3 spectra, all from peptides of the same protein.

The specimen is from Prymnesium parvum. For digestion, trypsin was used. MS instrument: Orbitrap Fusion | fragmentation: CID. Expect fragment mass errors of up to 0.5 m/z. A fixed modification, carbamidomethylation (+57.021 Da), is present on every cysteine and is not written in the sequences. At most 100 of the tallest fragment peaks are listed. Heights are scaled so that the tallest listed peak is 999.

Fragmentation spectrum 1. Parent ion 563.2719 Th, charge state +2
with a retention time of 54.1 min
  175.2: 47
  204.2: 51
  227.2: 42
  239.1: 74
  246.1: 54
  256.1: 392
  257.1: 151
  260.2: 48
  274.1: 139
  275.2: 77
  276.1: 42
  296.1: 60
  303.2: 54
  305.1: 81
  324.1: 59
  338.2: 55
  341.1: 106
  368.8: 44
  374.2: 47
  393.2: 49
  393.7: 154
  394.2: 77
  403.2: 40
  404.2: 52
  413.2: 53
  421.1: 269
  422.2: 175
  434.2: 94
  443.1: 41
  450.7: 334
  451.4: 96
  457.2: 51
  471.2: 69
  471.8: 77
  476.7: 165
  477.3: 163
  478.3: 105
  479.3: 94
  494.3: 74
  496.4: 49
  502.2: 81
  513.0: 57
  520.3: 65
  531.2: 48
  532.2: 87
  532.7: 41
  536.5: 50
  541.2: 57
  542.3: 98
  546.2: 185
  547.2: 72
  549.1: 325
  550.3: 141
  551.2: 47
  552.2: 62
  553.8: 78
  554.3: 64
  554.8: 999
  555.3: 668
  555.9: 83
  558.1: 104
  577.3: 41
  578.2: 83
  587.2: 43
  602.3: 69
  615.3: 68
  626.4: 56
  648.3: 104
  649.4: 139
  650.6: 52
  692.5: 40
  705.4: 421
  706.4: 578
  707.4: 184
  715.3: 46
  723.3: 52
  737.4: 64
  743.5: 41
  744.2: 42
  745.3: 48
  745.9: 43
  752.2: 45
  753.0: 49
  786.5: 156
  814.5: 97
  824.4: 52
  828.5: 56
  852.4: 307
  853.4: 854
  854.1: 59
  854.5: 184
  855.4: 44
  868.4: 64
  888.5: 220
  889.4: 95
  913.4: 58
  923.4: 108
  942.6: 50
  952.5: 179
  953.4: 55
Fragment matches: 204.2 [y2], 305.1 [y3], 434.2 [y4], 549.1 [y5], 648.3 [y6], 705.4 [y7], 852.4 [y8], 175.2 [b2], 274.1 [b3], 421.1 [b4], 577.3 [b6], 531.2 [y5-H2O], 532.2 [y5-NH3], 256.1 [b3-H2O], 403.2 [b4-H2O], 246.1 [a3], 393.2 [a4], 550.3 [y5 isotope]
Rank 1: SSVFGVDETGK
Reliability: 0.99

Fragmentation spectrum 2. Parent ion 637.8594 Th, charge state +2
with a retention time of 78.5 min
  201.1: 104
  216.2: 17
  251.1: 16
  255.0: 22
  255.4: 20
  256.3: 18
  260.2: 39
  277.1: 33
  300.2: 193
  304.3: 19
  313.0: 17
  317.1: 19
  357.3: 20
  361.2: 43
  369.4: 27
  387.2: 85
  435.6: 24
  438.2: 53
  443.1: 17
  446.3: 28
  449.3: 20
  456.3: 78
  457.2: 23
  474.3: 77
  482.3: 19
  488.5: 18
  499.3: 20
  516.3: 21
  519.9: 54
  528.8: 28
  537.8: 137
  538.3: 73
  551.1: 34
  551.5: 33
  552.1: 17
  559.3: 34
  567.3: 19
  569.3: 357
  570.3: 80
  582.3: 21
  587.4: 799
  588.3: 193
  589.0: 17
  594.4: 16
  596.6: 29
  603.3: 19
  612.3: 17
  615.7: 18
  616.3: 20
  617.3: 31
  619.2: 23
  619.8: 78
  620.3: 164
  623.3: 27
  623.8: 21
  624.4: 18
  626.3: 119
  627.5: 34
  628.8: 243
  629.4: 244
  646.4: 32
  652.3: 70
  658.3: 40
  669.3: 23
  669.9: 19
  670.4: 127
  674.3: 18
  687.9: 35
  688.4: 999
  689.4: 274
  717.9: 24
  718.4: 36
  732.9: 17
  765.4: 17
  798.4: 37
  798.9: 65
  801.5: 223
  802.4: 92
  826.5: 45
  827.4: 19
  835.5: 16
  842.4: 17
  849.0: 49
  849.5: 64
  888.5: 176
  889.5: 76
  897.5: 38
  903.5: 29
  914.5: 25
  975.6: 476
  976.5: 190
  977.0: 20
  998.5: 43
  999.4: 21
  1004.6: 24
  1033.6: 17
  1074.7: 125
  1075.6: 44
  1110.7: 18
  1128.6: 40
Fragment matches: 260.2 [y2], 361.2 [y3], 688.4 [y6], 801.5 [y7], 888.5 [y8], 975.6 [y9], 1074.7 [y10], 537.8 [y10++], 201.1 [b2], 300.2 [b3], 387.2 [b4], 474.3 [b5], 914.5 [b9], 1128.6 [b11], 456.3 [b5-H2O], 446.3 [a5], 569.3 [b6-H2O or y5-H2O], 587.4 [y5 or b6], 670.4 [b7-H2O or y6-H2O], 628.8 [prec-H2O++], 457.2 [b5-H2O isotope], 689.4 [y6 isotope], 802.4 [y7 isotope], 889.5 [y8 isotope], 976.5 [y9 isotope], 1075.6 [y10 isotope]
Rank 1: SLVSSITPETIK
Reliability: 0.99

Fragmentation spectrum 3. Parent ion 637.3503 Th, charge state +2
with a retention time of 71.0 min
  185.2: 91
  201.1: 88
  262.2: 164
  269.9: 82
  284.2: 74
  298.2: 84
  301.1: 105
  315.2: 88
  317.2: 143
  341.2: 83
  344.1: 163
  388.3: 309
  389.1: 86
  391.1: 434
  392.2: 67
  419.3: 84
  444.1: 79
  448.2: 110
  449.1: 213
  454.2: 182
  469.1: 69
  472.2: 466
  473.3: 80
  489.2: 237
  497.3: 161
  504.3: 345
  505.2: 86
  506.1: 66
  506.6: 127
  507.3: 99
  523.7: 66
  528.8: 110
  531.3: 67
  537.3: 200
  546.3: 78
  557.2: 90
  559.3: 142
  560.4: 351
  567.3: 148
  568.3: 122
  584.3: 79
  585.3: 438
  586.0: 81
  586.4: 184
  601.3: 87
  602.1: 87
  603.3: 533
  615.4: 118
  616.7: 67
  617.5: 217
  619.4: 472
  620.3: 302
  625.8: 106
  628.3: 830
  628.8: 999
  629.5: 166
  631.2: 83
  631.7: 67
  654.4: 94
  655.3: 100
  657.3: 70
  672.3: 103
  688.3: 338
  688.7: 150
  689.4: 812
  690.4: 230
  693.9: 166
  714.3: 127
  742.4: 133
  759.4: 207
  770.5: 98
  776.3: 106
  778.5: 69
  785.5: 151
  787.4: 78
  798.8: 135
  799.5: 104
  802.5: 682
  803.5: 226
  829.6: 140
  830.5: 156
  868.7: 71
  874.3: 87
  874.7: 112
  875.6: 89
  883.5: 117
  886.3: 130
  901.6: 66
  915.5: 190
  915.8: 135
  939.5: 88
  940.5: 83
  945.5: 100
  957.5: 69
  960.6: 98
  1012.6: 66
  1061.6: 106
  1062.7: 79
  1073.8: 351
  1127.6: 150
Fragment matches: 317.2 [y3], 388.3 [y4], 489.2 [y5], 560.4 [y6], 689.4 [y7], 802.5 [y8], 915.5 [y9], 1073.8 [y11], 537.3 [y11++], 201.1 [b2], 472.2 [b5], 585.3 [b6], 714.3 [b7], 957.5 [b10], 1127.6 [b12], 341.2 [b4-H2O], 454.2 [b5-H2O], 567.3 [b6-H2O], 939.5 [b10-H2O], 785.5 [b8 or y8-NH3], 628.8 [prec-H2O++], 389.1 [y4 isotope], 473.3 [b5 isotope], 690.4 [y7 isotope], 803.5 [y8 isotope]
Rank 1: AESALIEATAAVK
Reliability: 0.99

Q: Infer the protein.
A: Major vault protein (AB1Y20_012266, A0AB34IRM6).

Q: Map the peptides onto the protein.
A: SSVFGVDETGK (614-624), AESALIEATAAVK (733-745), SLVSSITPETIK (800-811).

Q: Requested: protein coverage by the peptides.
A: 36 of 864 residues covered (4%).